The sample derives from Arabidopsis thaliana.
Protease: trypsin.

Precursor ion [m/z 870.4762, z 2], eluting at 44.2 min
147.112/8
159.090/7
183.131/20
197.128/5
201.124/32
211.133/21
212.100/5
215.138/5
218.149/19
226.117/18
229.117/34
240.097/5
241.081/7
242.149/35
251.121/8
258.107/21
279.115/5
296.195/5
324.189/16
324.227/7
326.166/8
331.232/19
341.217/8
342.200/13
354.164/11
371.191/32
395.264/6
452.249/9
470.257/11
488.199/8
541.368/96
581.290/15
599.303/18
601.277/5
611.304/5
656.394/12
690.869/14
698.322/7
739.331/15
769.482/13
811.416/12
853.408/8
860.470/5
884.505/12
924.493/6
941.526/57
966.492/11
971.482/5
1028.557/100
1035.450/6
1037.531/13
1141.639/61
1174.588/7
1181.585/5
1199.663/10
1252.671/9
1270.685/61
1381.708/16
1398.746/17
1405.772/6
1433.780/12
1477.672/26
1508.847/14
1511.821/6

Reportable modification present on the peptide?
Nope.

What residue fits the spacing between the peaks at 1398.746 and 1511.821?
Observed 113.075, residue mass 113.084, matched to leucine or isoleucine (L/I).

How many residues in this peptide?
Peptide length = 16 residues.

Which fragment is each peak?
y1 +K = 147.112, y2 +A = 218.149, y3 +I = 331.232, y5 +PI = 541.368, y6 +D = 656.394, y7 +L = 769.482, y8 +D = 884.505, y9 +G = 941.526, y10 +S = 1028.557, y11 +L = 1141.639, y12 +E = 1270.685, y13 +Q = 1398.746, y14 +L = 1511.821, b2 +EV = 229.117, b3 +L = 342.200, b4 +Q = 470.257, b5 +E = 599.303, y9-NH3 = 924.493, y12-H2O = 1252.671, y13-NH3 = 1381.708, y13-H2O(2+) = 690.869, b3-H2O = 324.189, b4-H2O = 452.249, b5-H2O = 581.290, a2 = 201.124, internal-QE-H2O = 240.097, internal-LQ = 242.149, internal-QE = 258.107, internal-PII = 324.227, internal-VLQ = 341.217, internal-LQE = 371.191, internal-PIIA = 395.264

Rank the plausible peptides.
EVLQELSGDLDPIIAK (very strong, 99%)